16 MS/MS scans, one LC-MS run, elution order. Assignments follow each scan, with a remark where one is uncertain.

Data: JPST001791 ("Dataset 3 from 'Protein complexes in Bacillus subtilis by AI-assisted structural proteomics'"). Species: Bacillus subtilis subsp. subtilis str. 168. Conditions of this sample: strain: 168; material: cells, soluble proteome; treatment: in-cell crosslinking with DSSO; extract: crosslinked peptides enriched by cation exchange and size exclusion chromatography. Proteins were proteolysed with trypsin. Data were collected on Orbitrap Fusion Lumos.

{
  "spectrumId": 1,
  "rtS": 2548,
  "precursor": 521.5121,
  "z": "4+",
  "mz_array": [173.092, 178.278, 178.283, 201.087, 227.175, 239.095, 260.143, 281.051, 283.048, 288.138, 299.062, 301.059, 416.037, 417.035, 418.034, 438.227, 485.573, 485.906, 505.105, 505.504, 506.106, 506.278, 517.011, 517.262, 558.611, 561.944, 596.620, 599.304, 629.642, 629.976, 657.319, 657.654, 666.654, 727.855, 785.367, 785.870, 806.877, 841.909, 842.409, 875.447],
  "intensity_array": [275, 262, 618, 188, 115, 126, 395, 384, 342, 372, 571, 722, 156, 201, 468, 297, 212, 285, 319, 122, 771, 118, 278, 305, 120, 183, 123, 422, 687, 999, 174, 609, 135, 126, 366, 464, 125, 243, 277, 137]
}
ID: LC[+71.0371]LLDTGHFHPTETVSNK
Est. probability: 0.90
Peak assignments: a2 260.143 | b2 288.138 | y8(2+) 438.227 | y13(3+) 485.573 | y13(3+)+i 485.906 | precursor-H2O(4+) 517.011 | precursor-H2O(4+)+i 517.262 | y16(3+) 599.304 | y17(3+) 657.319 | y13(2+) 727.855 | y14(2+) 785.367 | y14(2+)+i 785.870 | y15(2+) 841.909 | y15(2+)+i 842.409 | y8 875.447

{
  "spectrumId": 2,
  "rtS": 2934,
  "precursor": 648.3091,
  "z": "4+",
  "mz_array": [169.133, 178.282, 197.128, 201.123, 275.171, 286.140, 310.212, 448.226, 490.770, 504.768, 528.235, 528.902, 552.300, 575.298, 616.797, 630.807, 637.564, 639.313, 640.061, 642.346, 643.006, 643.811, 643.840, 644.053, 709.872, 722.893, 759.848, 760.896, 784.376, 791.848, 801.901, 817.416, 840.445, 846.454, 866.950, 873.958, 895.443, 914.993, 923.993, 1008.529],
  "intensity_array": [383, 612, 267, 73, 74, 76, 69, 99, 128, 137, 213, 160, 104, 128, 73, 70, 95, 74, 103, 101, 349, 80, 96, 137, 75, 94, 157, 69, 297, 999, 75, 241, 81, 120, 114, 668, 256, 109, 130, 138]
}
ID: VC[+71.0371]SHIINGLPLEDRDMMM[+15.9949]ETAK
Est. probability: 0.25
Alternative assignments: VC[+71.0371]SHIINGLPLEDRDMM[+15.9949]METAK (0.20); VC[+71.0371]SHIINGLPLEDRDM[+15.9949]MMETAK (0.15); another sequence or form (0.40)
The fragments leave the site open.
Peak assignments (top candidate): y2-NH3 201.123 | b8(2+) 448.226 | b9(2+) 504.768 | y13(3+) 528.235 | precursor-H2O(4+) 643.811 | precursor-NH3(4+) 644.053 | y13-CH4SO(2+) 759.848 | y13(2+) 791.848 | b8 895.443 | b9 1008.529

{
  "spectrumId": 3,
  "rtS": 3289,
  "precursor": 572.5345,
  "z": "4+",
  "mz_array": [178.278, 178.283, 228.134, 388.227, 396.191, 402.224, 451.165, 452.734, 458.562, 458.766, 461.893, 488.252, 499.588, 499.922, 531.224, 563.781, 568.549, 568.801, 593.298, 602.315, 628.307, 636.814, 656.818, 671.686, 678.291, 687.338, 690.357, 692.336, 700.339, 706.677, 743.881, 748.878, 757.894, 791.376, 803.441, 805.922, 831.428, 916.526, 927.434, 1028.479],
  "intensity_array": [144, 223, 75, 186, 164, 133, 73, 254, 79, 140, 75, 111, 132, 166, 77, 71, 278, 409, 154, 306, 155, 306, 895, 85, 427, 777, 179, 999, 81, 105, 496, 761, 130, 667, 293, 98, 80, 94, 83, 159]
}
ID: VQC[+71.0371]EFIIAGNLTDVYHHEK
Est. probability: 0.90
Peak assignments: b2 228.134 | y3-NH3 396.191 | internal-C[+71.0371]EF 451.165 | y12(3+) 461.893 | y13(3+) 499.588 | y13(3+)+i 499.922 | b4 531.224 | y10(2+) 628.307 | y11(2+) 656.818 | b5 678.291 | y17(3+) 687.338 | y12(2+) 692.336 | y13(2+) 748.878 | b6 791.376 | y7 927.434 | y8 1028.479

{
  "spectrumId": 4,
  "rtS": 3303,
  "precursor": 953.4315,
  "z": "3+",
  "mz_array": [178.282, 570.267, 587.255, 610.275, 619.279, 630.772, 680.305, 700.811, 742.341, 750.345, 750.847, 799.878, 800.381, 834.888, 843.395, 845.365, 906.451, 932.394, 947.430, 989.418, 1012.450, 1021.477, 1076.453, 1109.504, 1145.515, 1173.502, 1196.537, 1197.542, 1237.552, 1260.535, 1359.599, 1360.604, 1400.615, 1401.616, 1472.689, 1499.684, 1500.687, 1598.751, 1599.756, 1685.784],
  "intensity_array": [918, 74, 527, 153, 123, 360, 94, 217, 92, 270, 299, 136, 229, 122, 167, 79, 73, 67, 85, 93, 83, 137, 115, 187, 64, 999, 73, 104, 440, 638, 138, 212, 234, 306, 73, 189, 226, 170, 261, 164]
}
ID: RMIETFQDSEYVVSPSGSC[+71.0371]TTM[+15.9949]FR
Est. probability: 0.90
Peak assignments: y4 570.267 | y10(2+) 587.255 | b10-H2O(2+) 610.275 | b10(2+) 619.279 | y11(2+) 630.772 | y12(2+) 680.305 | b11(2+) 700.811 | b12(2+) 750.345 | b12(2+)+i 750.847 | b13(2+) 799.878 | b13(2+)+i 800.381 | b14-NH3(2+) 834.888 | b14(2+) 843.395 | y6 845.365 | b7 906.451 | y7 932.394 | precursor-H2O(3+) 947.430 | y8 989.418 | y9-CH4SO 1012.450 | b8 1021.477 | y9 1076.453 | y10-CH4SO 1109.504 | y10 1173.502 | y11-CH4SO 1196.537 | y11-CH4SO+i 1197.542 | b10 1237.552 | y11 1260.535 | y12 1359.599 | y12+i 1360.604 | b11 1400.615 | b11+i 1401.616 | b12 1499.684 | b12+i 1500.687 | b13 1598.751 | b13+i 1599.756 | b14 1685.784

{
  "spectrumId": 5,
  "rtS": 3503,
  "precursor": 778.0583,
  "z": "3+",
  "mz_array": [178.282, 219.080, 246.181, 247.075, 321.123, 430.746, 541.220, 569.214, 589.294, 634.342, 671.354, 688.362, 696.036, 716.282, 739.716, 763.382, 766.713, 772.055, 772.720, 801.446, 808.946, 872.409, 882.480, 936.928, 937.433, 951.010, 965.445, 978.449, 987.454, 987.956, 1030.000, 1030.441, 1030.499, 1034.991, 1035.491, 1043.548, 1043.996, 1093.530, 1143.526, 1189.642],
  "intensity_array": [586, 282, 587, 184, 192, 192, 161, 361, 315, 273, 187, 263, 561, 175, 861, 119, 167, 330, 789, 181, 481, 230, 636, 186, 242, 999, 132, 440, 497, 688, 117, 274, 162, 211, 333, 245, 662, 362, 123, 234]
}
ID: DMGQHFSNLITIDRDETIVK
Est. probability: 0.99
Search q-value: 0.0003
Peak assignments: a2 219.080 | y2 246.181 | b2 247.075 | y7(2+) 430.746 | a5 541.220 | b5 569.214 | y18(3+) 696.036 | b6 716.282 | y19(3+) 739.716 | precursor-H2O(3+) 772.055 | y14(2+) 808.946 | b15(2+) 872.409 | y15(2+) 882.480 | b16(2+) 936.928 | b16(2+)+i 937.433 | y16(2+) 951.010 | b17-H2O(2+) 978.449 | b17(2+) 987.454 | b17(2+)+i 987.956 | b9 1030.441 | b18-H2O(2+) 1034.991 | b18-NH3(2+) 1035.491 | y18(2+) 1043.548 | b18(2+) 1043.996 | b19(2+) 1093.530 | b10 1143.526 | y10 1189.642

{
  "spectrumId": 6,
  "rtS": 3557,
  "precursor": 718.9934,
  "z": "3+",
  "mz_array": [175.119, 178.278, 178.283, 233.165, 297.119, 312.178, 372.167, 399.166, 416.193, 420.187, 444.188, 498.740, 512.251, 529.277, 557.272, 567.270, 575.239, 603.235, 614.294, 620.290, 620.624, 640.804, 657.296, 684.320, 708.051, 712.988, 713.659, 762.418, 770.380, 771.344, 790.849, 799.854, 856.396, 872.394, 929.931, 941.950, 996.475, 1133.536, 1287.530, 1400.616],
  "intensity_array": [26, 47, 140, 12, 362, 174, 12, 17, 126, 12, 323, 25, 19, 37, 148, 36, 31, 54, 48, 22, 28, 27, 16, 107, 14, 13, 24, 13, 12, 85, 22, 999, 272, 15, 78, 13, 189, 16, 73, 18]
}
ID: [-17.0265]-QGQFLGC[+71.0371]SFHPELTEDHR
Est. probability: 0.90
Peak assignments: y1 175.119 | b3 297.119 | y2 312.178 | internal-SFH 372.167 | a4 416.193 | b4 444.188 | y8(2+) 498.740 | a5 529.277 | b5 557.272 | y9(2+) 567.270 | b6 614.294 | y15(3+) 620.290 | y15(3+)+i 620.624 | y10(2+) 640.804 | y5 657.296 | y11(2+) 684.320 | precursor-H2O(3+) 712.988 | y6 770.380 | y12(2+) 771.344 | y13-H2O(2+) 790.849 | y13(2+) 799.854 | y14(2+) 856.396 | y15(2+) 929.931 | y8 996.475 | y9 1133.536

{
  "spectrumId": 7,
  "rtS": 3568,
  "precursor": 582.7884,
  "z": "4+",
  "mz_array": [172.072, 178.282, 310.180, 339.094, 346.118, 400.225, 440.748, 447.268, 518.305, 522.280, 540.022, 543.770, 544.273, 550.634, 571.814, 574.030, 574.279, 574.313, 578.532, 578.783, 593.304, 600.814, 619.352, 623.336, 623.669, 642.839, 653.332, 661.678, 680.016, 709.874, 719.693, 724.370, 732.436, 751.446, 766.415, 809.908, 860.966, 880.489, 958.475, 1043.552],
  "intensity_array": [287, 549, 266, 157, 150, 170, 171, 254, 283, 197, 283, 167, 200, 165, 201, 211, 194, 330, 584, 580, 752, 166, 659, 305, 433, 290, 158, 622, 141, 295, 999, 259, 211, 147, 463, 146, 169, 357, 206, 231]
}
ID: GNC[+71.0371]DFAGDFKDELLLTAGSRK
Est. probability: 0.90
Peak assignments: b2 172.072 | y6(2+) 310.180 | b3 346.118 | y4 447.268 | y5 518.305 | y19(4+) 540.022 | y15(3+) 550.634 | y16(3+) 574.313 | precursor-NH3(4+) 578.532 | precursor-NH3(4+)+i 578.783 | y6 619.352 | y17(3+) 623.336 | y17(3+)+i 623.669 | y18(3+) 661.678 | y19(3+) 719.693 | y7 732.436 | y16(2+) 860.966

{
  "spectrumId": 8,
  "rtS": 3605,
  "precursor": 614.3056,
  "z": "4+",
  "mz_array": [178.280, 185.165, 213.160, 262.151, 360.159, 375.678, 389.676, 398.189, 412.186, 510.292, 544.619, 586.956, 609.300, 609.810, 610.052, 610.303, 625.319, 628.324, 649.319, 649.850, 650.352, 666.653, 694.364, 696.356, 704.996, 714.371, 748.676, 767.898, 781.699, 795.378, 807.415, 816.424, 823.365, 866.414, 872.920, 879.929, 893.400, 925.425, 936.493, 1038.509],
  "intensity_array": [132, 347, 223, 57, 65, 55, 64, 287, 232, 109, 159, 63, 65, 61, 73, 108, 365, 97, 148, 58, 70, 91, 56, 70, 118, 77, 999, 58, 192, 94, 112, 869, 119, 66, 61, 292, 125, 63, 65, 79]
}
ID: LKDEYC[+71.0371]PFIHVLNDADYTVK
Est. probability: 0.90
Peak assignments: internal-VL-CO 185.165 | internal-VL 213.160 | b6(2+) 412.186 | y4 510.292 | y14(3+) 544.619 | b14(3+) 586.956 | precursor-NH3(4+) 610.052 | precursor-NH3(4+)+i 610.303 | y5 625.319 | b5 649.319 | y12(2+) 694.364 | y6 696.356 | y13(2+) 767.898 | y14-H2O(2+) 807.415 | y14(2+) 816.424 | b6 823.365 | b14(2+) 879.929 | y8 925.425 | y9 1038.509

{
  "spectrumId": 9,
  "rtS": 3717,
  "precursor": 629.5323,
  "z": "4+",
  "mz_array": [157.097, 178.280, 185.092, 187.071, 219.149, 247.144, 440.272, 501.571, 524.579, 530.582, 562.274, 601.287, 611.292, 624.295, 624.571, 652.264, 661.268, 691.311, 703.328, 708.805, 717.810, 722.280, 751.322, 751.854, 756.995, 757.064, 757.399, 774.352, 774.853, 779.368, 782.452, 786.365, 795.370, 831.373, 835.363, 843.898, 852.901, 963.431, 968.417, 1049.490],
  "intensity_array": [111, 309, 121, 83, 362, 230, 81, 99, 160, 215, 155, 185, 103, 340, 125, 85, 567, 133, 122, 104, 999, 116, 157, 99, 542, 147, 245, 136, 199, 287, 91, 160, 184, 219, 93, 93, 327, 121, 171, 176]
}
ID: VFPDMTYNILDEDEYDDHRK
Est. probability: 0.90
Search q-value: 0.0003
Peak assignments: a2 219.149 | b2 247.144 | y3 440.272 | y10-H2O(2+) 652.264 | y10(2+) 661.268 | b6 691.311 | y11-H2O(2+) 708.805 | y11(2+) 717.810 | internal-PDMTYN 722.280 | y18(3+) 756.995 | y12(2+) 774.352 | y12(2+)+i 774.853 | y13(2+) 831.373 | y15(2+) 963.431 | b8 968.417

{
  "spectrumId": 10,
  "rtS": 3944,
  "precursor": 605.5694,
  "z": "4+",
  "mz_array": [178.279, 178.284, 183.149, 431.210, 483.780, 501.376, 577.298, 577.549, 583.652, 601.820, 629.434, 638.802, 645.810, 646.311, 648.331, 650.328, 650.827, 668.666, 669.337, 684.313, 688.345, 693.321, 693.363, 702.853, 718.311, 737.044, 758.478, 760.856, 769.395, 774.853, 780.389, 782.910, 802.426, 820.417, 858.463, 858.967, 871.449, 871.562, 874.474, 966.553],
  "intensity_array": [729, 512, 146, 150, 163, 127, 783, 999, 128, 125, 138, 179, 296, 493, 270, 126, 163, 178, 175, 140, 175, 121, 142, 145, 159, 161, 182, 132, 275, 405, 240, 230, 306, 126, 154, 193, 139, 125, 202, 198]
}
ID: IPMC[+71.0371]GVPYHSASAYIEQLIKK
Est. probability: 0.90
Peak assignments: a2 183.149 | y4 501.376 | y20(4+) 577.298 | y20(4+)+i 577.549 | y5 629.434 | b13-H2O(2+) 684.313 | b13(2+) 693.321 | y18(3+) 693.363 | y19(3+) 737.044 | y6 758.478 | y20(3+) 769.395 | b14(2+) 774.853 | y7 871.562 | y15(2+) 874.474

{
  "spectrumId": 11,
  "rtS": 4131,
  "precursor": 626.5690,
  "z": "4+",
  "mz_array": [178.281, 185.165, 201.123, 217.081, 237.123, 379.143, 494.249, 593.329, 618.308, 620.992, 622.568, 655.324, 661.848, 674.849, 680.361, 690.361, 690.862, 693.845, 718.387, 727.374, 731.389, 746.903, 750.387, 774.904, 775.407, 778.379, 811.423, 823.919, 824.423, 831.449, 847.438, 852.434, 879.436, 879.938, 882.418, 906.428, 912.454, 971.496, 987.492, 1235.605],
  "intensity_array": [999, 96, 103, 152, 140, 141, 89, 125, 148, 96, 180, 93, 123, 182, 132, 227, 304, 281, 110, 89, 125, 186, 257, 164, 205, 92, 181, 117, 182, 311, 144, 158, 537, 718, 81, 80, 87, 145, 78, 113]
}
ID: DRFGAINGVIHAAGIESDSAIFDK
Est. probability: 0.90
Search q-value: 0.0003
Peak assignments: y5 593.329 | b13(2+) 661.848 | y6 680.361 | b14(2+) 690.361 | b14(2+)+i 690.862 | b15(2+) 746.903 | b16(2+) 811.423 | y8 882.418 | b18(2+) 912.454

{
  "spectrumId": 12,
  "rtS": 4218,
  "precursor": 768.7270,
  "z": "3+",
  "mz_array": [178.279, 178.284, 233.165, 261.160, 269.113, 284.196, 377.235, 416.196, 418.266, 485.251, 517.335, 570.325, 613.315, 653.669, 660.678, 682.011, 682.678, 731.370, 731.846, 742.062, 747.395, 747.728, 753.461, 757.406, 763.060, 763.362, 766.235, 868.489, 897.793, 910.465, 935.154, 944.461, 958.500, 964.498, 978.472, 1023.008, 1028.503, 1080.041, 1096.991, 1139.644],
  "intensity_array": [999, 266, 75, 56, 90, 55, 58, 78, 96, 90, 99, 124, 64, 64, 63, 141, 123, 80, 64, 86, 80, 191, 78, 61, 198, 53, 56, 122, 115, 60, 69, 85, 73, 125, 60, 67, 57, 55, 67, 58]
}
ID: IFSHGTLM[+15.9949]FDSAIDHVVSALK
Est. probability: 0.90
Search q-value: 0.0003
Peak assignments: a2 233.165 | b2 261.160 | y7(2+) 377.235 | y4 418.266 | b4 485.251 | y5 517.335 | y11(2+) 570.325 | y19(3+) 682.011 | precursor-CH4SO(3+) 747.395 | precursor-CH4SO(3+)+i 747.728 | y7 753.461 | precursor-NH3(3+) 763.060 | y8 868.489 | y17(2+) 910.465 | b18-H2O(2+) 978.472 | y11 1139.644

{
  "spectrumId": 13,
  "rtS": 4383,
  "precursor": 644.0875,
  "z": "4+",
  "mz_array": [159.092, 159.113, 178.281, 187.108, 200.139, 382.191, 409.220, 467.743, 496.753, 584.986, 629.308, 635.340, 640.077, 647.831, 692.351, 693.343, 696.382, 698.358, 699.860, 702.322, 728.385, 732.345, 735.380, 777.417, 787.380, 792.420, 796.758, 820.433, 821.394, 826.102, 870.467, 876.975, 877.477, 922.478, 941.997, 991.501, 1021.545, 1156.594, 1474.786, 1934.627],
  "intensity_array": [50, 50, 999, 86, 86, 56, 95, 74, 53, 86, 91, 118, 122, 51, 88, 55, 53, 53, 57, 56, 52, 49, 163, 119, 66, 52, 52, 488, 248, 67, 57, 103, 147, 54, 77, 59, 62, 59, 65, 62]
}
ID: HTGLPWELGLAEAHQTLM[+15.9949]LNGLR
Est. probability: 0.90
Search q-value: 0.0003
Peak assignments: imm. W 159.092 | b4 409.220 | b8(2+) 467.743 | y16(3+) 584.986 | y11(2+) 635.340 | b6 692.351 | y12(2+) 699.860 | y13(2+) 735.380 | y15(2+) 820.433 | b7 821.394 | y16(2+) 876.975 | y16(2+)+i 877.477 | b9 991.501

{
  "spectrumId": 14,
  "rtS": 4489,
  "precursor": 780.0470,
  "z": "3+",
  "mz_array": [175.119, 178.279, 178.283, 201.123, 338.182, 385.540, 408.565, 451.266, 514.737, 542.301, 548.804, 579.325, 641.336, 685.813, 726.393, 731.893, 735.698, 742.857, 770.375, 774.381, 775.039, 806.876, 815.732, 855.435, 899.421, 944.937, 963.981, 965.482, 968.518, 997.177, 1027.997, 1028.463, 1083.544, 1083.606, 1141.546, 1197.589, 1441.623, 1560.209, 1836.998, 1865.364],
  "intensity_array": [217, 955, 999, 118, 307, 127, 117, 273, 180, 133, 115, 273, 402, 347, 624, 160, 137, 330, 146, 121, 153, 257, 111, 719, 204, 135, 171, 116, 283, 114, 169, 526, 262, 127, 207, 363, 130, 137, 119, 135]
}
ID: NRQELEEELNDLEFQIYR
Est. probability: 0.99
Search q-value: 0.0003
Peak assignments: y1 175.119 | y2 338.182 | y3 451.266 | b8(2+) 514.737 | y4 579.325 | b5 641.336 | b11(2+) 685.813 | y5 726.393 | b6 770.375 | b13(2+) 806.876 | y6 855.435 | b7 899.421 | y7 968.518 | b8 1028.463 | y8 1083.544 | b9 1141.546 | y9 1197.589

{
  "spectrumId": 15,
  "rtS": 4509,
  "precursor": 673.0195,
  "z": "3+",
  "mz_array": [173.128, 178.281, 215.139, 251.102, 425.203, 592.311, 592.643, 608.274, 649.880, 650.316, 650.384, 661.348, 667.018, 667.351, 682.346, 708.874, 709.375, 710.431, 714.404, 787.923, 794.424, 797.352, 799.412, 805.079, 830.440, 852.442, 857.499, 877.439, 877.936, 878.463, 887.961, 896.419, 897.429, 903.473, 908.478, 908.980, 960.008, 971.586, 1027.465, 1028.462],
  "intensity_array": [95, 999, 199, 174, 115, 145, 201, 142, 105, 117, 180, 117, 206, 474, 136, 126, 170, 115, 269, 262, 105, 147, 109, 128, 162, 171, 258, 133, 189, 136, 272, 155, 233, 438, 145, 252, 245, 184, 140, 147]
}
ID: ELAEM[+15.9949]EGTAVLFATHLLR
Est. probability: 0.90
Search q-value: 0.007
Peak assignments: a2 215.139 | b4-H2O 425.203 | y16(3+) 592.311 | y16(3+)+i 592.643 | y12(2+) 649.880 | precursor-H2O(3+) 667.018 | precursor-H2O(3+)+i 667.351 | y6 710.431 | y13(2+) 714.404 | y14(2+) 787.923 | y15(2+) 852.442 | y7 857.499 | y16(2+) 887.961

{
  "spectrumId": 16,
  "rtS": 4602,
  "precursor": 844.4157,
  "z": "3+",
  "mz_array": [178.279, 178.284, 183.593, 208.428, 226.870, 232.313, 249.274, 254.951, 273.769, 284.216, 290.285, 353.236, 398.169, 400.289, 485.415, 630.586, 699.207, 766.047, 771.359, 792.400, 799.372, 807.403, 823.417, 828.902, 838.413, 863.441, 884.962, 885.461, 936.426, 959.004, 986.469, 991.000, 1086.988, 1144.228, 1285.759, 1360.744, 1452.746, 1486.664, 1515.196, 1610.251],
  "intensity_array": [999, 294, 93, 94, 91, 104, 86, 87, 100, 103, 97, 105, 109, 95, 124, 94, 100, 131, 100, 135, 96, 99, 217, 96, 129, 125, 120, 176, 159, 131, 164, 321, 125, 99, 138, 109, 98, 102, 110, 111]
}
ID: YGSDKPDTRFDM[+15.9949]LLTDVSDIVK
Est. probability: 0.60
Alternative assignments: another sequence or form (0.40)
Peak assignments: precursor-H2O(3+) 838.413 | y15(2+) 884.962 | y15(2+)+i 885.461 | b16(2+) 936.426 | y17-CH4SO(2+) 959.004 | y17(2+) 991.000 | b19(2+) 1086.988